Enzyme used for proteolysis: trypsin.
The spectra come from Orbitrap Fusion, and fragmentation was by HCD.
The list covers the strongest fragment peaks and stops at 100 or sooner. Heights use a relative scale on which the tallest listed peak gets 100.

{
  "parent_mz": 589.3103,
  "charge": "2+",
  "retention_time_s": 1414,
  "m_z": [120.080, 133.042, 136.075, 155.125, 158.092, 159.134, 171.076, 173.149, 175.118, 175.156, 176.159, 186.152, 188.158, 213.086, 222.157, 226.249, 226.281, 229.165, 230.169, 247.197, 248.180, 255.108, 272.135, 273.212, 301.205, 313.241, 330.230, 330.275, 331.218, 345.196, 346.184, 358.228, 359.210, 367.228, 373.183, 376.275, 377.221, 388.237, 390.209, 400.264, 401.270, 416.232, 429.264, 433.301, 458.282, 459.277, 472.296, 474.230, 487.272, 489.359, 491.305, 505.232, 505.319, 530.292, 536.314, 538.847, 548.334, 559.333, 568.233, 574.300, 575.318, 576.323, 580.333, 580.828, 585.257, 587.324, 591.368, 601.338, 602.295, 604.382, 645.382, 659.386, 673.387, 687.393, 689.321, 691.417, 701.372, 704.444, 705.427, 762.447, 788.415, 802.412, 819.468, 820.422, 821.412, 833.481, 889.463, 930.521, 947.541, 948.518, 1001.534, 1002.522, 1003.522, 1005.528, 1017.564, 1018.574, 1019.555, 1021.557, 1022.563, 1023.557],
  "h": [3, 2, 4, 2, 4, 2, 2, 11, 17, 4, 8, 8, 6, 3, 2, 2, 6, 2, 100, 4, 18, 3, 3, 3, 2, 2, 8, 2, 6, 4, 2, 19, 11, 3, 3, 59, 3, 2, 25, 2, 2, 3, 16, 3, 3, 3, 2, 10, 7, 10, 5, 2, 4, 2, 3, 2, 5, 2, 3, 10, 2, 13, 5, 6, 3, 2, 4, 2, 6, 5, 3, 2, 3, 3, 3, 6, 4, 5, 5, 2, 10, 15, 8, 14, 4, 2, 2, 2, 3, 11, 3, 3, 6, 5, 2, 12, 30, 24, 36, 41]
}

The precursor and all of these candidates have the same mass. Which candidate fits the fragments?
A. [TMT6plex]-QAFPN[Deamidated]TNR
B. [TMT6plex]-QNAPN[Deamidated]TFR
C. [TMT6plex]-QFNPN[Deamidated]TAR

The answer is A. A count of matched b and y ions gives 11 for A, 3 for B and 3 for C.

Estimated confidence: 0.99
Peak labels: 175.118 is y1, 390.209 is y3, 505.232 is y4, 602.295 is y5, 358.228 is b1, 429.264 is b2, 576.323 is b3, 673.387 is b4, 788.415 is b5, 889.463 is b6, 1003.522 is b7, 158.092 is y1-NH3, 272.135 is y2-NH3, 373.183 is y3-NH3, 585.257 is y5-NH3, 330.230 is a1, 401.270 is a2, 548.334 is a3, 120.080 is F immonium, 230.169 is intact tag